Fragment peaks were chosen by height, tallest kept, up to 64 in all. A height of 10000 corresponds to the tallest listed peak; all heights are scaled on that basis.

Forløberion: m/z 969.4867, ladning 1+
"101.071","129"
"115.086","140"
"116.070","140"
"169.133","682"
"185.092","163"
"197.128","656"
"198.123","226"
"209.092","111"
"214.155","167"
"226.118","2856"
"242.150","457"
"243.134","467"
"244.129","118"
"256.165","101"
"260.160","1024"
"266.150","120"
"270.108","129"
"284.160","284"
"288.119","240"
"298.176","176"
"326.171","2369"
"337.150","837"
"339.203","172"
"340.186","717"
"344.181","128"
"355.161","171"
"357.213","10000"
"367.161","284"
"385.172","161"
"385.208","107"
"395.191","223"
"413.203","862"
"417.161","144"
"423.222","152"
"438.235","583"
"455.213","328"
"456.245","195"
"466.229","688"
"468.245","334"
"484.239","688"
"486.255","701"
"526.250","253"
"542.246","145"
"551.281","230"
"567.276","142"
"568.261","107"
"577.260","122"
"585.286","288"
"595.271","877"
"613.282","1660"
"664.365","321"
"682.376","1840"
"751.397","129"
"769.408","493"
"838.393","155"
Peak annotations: y2 +QL 260.160; y3 +P 357.213; y4 +E 486.255; y6 +PV 682.376; y7 +S 769.408; b3 +EAS 288.119; b4 +P 385.172; b5 +V 484.239; b6 +E 613.282; b8 +PQ 838.393; y2-H2O 242.150; y3-H2O 339.203; y4-H2O 468.245; y6-H2O 664.365; y7-H2O 751.397; b4-H2O 367.161; b5-H2O 466.229; b6-H2O 595.271; a5 456.245; a6 585.286; int(PV-CO) 169.133; int(SP) 185.092; int(PV) 197.128; int(PQ-CO) 198.123; int(PQ) 226.118; int(SPV-H2O) 266.150; int(SPV) 284.160; int(PVE) 326.171; int(EPQ-H2O) 337.150; int(EPQ) 355.161; int(SPVE) 413.203; int(PVEP) 423.222; int(PVEPQ) 551.281; imm. Q 101.071
Peptide call: EASPVEPQL (secure)
Calculated monoisotopic mass: 968.4815 Da; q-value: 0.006; Precursor neutral mass: 968.479 Da

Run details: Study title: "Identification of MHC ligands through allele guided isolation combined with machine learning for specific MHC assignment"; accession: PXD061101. Sample origin: Homo sapiens. W6/32 immunoprecipitation of MHC class I from CHAPS lysates, TFA elution, split onto C18 Sep-Pak with 5/20/35/50% ACN or sequential elution, C18 desalting; nanoLC (EASY-nLC 1200, C18-AQ, 44 min) on Orbitrap Exploris 480 / Q Exactive, DDA. Conditions of this sample: strain: LP-1; material: cell line MHC class I immunopeptides; extract: 50% acetonitrile C18 elution. The peptides were analyzed without enzymatic digestion. MS/MS fragmentation: HCD.